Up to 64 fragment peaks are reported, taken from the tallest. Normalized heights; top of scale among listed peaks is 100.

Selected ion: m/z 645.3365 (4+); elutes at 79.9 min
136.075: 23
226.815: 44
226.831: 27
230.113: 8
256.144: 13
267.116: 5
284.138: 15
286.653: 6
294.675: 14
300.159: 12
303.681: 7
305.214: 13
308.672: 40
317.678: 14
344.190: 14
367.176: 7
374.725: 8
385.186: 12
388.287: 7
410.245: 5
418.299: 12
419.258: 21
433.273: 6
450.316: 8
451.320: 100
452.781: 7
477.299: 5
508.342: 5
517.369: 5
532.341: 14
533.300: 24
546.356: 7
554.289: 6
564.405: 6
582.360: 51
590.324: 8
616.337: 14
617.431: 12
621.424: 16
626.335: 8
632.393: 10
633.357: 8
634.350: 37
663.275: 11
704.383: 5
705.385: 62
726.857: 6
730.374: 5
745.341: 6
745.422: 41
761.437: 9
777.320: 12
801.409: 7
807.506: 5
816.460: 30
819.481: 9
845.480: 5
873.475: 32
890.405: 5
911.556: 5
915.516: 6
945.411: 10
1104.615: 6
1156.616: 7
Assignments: 136.075 Y immonium, 256.144 internal-PW-CO, 284.138 internal-PW, 305.214 whole tag, 367.176 internal-PWT-H2O, 385.186 internal-PWT, 419.258 b1, 451.320 y1, 533.300 b2, 582.360 y2, 616.337 b3-H2O, 634.350 b3, 663.275 internal-PWTYD, 705.385 b4, 745.422 y3, 777.320 internal-PWTYDN, 816.460 y4, 845.480 a6, 873.475 b6, 1156.616 b8
Interpretation: [TMTpro]-NNTAPAPWTYDNIAYMK[TMTpro]
Estimated probability: 99%
Calculated mass: 2577.3183 Da
Mass error: -0.5 ppm
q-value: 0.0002
Observed mass: 2577.317 Da
Stretches of unproven order: P5-A6, P7-W8, T9-I13

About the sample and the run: Proteins were proteolysed with trypsin. Note that the instrument was Orbitrap Fusion Lumos.